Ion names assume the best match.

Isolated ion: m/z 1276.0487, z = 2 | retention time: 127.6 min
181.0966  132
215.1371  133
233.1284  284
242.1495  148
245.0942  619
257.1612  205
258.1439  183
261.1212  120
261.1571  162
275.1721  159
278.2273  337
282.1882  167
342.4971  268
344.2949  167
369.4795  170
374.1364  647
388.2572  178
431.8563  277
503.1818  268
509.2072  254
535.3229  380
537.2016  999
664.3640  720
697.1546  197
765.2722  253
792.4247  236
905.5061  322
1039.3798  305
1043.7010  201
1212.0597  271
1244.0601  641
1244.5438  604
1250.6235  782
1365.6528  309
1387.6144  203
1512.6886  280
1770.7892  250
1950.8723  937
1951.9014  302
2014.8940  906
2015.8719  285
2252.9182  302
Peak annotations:
ion	m/z
y2+ +QK	275.1721
y3+ +L	388.2572
y4+ +F	535.3229
y5+ +E	664.3640
y6+ +Q	792.4247
y7+ +I	905.5061
y10+ +SEE	1250.6235
y11+ +D	1365.6528
y14+ +EEF	1770.7892
y16+ +PM(+15.99)	2014.8940
b2+ +YP	261.1212
b4+ +M(+15.99)E	537.2016
b8+	1039.3798
y2-H2O+	257.1612
y2-NH3+	258.1439
a2+	233.1284
a4+	509.2072
int(IQ)	242.1495
int(PM(+15.99))	245.0942
int(FL)	261.1571
int(PM(+15.99)E)	374.1364
int(EPM(+15.99)E)	503.1818
int(PM(+15.99)EEFD)	765.2722
Rank 1: YPM(+15.99)EPM(+15.99)EEFDSEEIQEFLQK (confidence 0.99)
Precursor mass error: +0.4 ppm | Protein match: Protein disulfide-isomerase (MEDL_18638, A0A8S3RB33) | Protein positions: 459-478 | Taxon: Mytilus edulis | Neutral mass: 2550.083 Da | Order taken from the database: Y1-P2, M3-E4, P5-M6, S11-E13, Q19-K20

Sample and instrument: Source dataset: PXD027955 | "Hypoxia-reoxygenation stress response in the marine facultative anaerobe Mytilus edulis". Taxonomy: Mytilus edulis. Conditions of this sample: material: digestive gland mitochondria; extract: phosphoprotein enrichment; treatment: hypoxia-reoxygenation (10 min anoxia, 15 min reoxygenation). Enzyme: trypsin. Data acquired on Q Exactive.